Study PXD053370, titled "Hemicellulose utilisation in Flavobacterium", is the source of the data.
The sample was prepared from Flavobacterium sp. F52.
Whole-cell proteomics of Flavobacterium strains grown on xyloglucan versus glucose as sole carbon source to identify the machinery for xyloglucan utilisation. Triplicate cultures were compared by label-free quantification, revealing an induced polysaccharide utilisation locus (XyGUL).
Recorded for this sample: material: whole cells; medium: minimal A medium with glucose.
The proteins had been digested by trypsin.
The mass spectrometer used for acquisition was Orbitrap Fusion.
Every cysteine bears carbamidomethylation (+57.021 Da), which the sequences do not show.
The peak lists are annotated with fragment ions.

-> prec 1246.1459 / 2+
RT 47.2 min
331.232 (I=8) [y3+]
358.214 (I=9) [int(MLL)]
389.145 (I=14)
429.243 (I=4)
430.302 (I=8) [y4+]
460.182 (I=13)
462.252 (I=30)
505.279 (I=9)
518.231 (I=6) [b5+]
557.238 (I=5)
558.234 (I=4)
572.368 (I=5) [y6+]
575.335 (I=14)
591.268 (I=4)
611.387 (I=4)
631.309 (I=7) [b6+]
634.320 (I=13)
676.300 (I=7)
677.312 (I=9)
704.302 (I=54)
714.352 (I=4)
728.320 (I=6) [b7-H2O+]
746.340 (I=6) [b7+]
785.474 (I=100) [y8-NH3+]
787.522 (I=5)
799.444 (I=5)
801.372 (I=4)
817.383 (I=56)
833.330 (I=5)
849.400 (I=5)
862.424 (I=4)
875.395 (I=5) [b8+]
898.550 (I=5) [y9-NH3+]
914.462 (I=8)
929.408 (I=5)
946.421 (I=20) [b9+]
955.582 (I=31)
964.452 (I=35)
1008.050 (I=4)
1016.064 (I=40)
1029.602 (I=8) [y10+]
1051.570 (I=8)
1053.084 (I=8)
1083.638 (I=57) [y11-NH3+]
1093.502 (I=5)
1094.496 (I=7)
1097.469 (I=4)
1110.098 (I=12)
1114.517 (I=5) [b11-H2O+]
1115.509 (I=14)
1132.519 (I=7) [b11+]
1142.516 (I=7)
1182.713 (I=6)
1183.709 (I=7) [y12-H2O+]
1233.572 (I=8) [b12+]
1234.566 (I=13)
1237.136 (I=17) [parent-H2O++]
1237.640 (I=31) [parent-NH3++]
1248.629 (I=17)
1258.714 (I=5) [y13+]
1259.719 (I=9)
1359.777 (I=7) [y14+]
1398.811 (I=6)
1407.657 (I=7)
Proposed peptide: GTDMLLDEASVTGTANIVMAAVLAK (fairly high)
Mass error: +2.5 ppm
Bond coverage: 11 of 24
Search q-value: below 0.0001
Protein match: UDP-N-acetylglucosamine 1-carboxyvinyltransferase (murA, A0ABY0M0L1)
Residues: 162-186
Neutral mass: 2490.277 Da
Residues the ladder does not order: G1-L5, S10-V11, G13-A15, N16-M19, L23-K25